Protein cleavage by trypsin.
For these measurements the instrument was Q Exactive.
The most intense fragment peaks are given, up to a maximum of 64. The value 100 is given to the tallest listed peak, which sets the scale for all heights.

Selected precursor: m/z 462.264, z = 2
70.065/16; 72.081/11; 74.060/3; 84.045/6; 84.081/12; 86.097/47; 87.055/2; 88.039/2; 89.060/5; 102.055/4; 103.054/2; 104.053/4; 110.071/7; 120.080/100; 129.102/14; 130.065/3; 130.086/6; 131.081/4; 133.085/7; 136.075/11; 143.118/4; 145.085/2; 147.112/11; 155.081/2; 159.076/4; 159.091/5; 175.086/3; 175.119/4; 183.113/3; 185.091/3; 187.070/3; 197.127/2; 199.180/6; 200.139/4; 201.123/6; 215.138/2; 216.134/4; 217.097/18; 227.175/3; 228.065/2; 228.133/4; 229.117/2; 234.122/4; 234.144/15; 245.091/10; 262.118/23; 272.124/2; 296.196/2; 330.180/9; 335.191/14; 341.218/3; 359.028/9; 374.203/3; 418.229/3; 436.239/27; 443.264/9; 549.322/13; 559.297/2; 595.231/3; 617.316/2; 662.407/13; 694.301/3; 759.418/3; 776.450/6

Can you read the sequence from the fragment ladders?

In neutral form, the 2+ precursor at m/z 462.264 has a mass of 922.513 Da.

y ions read from the C-terminal end; the starting point is water plus a proton (19.018):
y1 147.112: +128.094 = K
y2 234.144: +87.032 = S
y3 335.191: +101.047 = T
y4 436.239: +101.048 = T
y5 549.322: +113.083 = L/I
y6 662.407: +113.085 = L/I
y7 776.450: +114.043 = N
Whole peptide (MH+) minus the last y ion: 147.07 = F

The peptide in the match is FNLITTSK, at 922.512 Da by calculation. Telling L from I takes more than these masses.

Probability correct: 0.99
Assignments: 120.080 [imm. F] | 86.097 [imm. L/I] | 436.239 [y4] | 262.118 [b2] | 234.144 [y2] | 335.191 [y3] | 129.102 [y1-H2O] | 662.407 [y6] | 549.322 [y5] | 84.081 [imm. K-NH3] | 147.112 [y1] | 245.091 [b2-NH3] | 776.450 [y7] | 199.180 [internal LI-CO] | 130.086 [y1-NH3] | 228.133 [internal NL] | 216.134 [y2-H2O] | 234.122 [a2] | 200.139 [internal NL-CO] | 418.229 [y4-H2O] | 74.060 [imm. T] | 227.175 [internal LI] | 341.218 [internal NLI] | 215.138 [internal IT] | 197.127 [internal IT-H2O] | 87.055 [imm. N]